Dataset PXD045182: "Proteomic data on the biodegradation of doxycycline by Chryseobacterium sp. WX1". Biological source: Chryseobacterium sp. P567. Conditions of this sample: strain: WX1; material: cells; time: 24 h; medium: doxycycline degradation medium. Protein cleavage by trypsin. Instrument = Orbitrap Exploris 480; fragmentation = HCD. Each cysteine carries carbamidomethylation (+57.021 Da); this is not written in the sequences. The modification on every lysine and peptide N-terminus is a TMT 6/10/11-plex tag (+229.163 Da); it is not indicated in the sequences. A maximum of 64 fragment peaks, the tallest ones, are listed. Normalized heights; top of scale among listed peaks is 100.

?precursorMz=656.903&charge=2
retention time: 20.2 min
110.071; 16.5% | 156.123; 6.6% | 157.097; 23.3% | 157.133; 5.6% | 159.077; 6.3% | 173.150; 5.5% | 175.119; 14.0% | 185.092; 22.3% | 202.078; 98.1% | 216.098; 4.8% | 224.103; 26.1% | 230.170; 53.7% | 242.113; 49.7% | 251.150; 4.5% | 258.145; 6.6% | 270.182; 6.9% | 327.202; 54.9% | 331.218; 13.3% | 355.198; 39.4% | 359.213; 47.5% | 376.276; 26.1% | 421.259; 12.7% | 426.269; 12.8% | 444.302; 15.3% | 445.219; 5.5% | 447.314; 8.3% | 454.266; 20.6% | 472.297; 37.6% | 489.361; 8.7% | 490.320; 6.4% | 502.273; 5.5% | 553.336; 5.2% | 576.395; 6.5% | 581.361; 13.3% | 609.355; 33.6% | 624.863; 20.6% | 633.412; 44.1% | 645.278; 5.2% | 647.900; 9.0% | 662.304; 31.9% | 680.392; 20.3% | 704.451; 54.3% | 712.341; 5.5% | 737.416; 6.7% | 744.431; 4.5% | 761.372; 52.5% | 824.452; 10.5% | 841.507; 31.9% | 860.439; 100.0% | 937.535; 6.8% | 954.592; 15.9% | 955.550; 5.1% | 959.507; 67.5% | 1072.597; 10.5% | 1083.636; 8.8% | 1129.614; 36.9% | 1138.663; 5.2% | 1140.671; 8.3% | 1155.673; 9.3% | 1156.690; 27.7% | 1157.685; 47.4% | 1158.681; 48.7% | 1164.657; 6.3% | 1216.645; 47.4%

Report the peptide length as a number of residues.
The peptide is 8 residues long.

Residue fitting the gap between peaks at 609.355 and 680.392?
The step is 71.037; alanine (A) has residue mass 71.037 and matches it.

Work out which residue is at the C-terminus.
Lysine, symbol K.

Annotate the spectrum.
{"y1": 376.276, "y2": 489.361, "y3": 576.395, "y4": 633.412, "y5": 704.451, "y6": 841.507, "y6++": 421.259, "y7": 954.592, "b1": 359.213, "b2": 472.297, "b3": 609.355, "b4": 680.392, "b5": 737.416, "b6": 824.452, "b7": 937.535, "a1": 331.218, "a2": 444.302, "a3": 581.361, "precursor-H2O++": 647.900, "int AGS": 216.098, "int GSL": 258.145, "H immonium": 110.071, "whole tag": 230.170}

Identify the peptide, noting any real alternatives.
ELHAGSLK
Assignment confidence: 99%

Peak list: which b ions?
b1, b2, b3, b4, b5, b6 and b7.